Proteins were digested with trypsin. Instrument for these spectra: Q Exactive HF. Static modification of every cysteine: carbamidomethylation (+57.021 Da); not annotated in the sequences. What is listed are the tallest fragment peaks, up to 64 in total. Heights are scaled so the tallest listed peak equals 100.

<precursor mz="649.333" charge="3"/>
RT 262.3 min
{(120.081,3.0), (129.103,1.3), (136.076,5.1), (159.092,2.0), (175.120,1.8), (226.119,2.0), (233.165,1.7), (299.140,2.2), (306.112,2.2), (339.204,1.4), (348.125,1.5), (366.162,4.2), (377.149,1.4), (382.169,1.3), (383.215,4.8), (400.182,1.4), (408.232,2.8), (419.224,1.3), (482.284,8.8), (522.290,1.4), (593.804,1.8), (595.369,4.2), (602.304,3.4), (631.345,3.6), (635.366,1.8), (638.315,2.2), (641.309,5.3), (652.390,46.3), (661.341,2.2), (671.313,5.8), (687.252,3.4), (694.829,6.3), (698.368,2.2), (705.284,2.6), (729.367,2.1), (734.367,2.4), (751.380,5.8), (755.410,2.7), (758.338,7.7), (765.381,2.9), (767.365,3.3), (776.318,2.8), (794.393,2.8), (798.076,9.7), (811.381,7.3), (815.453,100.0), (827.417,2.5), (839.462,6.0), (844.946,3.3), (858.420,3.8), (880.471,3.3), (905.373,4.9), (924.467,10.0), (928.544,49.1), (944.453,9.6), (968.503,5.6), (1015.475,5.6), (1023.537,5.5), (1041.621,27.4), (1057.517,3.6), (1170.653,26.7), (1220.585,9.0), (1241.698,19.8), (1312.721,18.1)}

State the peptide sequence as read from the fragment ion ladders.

The precursor at m/z 649.333, charge 3+, has a neutral mass of 1944.977 Da.

y ions: C-terminus first, starting mass water plus a proton (19.018):
y1 175.120: +156.102 = R
y3 383.215: +208.095 = perhaps A + H (order unknown)
y4 482.284: +99.069 = V
y5 595.369: +113.085 = L/I
y6 652.390: +57.021 = G
y7 815.453: +163.063 = Y
y8 928.544: +113.091 = L/I
y9 1041.621: +113.077 = L/I
y10 1170.653: +129.032 = E
y11 1241.698: +71.045 = A
y12 1312.721: +71.023 = A
Last y ion to whole peptide (MH+): 633.26 = a stretch of undetermined residues

b ions read from the N-terminal end; the starting point is a proton (1.007):
b? 306.112: +305.105 = a stretch of undetermined residues
b? 377.149: +71.037 = A
b? 705.284: +328.135 = a stretch of undetermined residues
b? 776.318: +71.034 = A
b? 905.373: +129.055 = E

Given the precursor mass, the b ion at 377.149 and the y ion at 1312.721 break bonds that are 257.12 apart: perhaps A + W, or E + K (order unknown)

Result: [305.105]A[257.12]AAELLYGLV[208.095]R, incomplete where a mass is shown. L = Leu or Ile.

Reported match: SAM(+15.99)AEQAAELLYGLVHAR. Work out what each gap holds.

305.105 Da is SAM(+15.99), whose residues add up to 305.105.
257.12 Da is EQ, whose residues add up to 257.101.
208.095 Da is HA, whose residues add up to 208.096.
The whole peptide comes to 1944.973 Da, against 1944.977 measured.

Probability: 0.99
Peak labels:
  175.120 y1
  383.215 y3
  482.284 y4
  595.369 y5
  652.390 y6
  815.453 y7
  408.232 y7^2
  928.544 y8
  1041.621 y9
  1170.653 y10
  1241.698 y11
  1312.721 y12
  306.112 b3
  377.149 b4
  705.284 b7
  776.318 b8
  905.373 b9
  635.366 y6-NH3
  348.125 internal-M(+15.99)AE
  400.182 internal-AEQA
  136.076 Imm-Y